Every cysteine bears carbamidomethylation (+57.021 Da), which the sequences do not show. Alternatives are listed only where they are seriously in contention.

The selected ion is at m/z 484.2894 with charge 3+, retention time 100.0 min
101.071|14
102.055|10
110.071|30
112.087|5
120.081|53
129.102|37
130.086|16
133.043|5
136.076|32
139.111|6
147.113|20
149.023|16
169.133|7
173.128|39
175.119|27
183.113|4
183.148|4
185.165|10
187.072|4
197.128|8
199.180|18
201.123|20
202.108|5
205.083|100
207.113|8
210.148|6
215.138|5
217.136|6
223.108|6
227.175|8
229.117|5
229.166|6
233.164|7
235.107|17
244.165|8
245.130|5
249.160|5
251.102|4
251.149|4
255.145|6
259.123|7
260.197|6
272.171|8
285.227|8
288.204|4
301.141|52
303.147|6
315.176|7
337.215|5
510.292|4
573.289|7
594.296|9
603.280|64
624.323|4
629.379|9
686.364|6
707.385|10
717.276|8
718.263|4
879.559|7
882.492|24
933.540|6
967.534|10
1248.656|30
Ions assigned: 175.119 = y1 | 573.289 = y4 | 882.492 = y7 | 227.175 = b2 | 199.180 = a2 | 101.071 = imm(Q) | 110.071 = imm(H) | 112.087 = imm(R-NH3) | 120.081 = imm(F)
Plausible peptides:
1) ILLTQPVLHNFR (prob. 0.90)
Theoretical neutral mass: 1449.8456 Da
Share of listed intensity explained: 21%
Backbone bonds with an ion: 4 of 11
Protein: Protein VAC14 homolog (A0A5K4F1H6)
Location: 670-681
Residues the ladder does not order: L3-Q5, P6-L8, H9-F11

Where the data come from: The sample material stems from Schistosoma mansoni. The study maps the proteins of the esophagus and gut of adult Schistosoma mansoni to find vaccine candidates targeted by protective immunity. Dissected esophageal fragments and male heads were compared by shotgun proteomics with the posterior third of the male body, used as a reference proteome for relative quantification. The sample was digested using trypsin.